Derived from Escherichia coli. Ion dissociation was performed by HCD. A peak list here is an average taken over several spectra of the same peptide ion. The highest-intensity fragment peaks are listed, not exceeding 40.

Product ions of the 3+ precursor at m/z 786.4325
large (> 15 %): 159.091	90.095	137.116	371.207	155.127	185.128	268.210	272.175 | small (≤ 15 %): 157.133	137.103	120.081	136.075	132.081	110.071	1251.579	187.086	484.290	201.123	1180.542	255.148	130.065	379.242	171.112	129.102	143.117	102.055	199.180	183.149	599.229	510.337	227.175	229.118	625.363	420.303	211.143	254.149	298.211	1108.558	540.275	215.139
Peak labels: 159.09 Imm-W, 137.12 y1-H2O+, 371.21 b3+, 155.13 y1+, 185.13 b2+, 268.21 y2+, 157.13 a2+, 484.29 b4+, 201.12 int. DL-CO, 379.24 y3-H2O+, 102.06 Imm-E, 199.18 int. LL-CO, 183.15 int. LP-CO, 599.23 int. PEAGED, 510.34 y4+, 227.18 int. LL, 229.12 int. DL, 625.36 y5+, 211.14 int. LP, 254.15 int. SR[Label:13C(6)15N(4)], 298.21 int. LLA, 1108.56 y10+
Plausible peptides:
#1 ALWLLAGSASR[Label:13C(6)15N(4)]LPEAGEDLELK[Label:13C(6)15N(2)] 90%
Monoisotopic mass: 2356.2757 Da
From protein: tRNA-modifying protein YgfZ (ygfZ, P0ADE8)
Residues the ladder does not order: A1-L2, L5-L12, P13-E17, L19-E20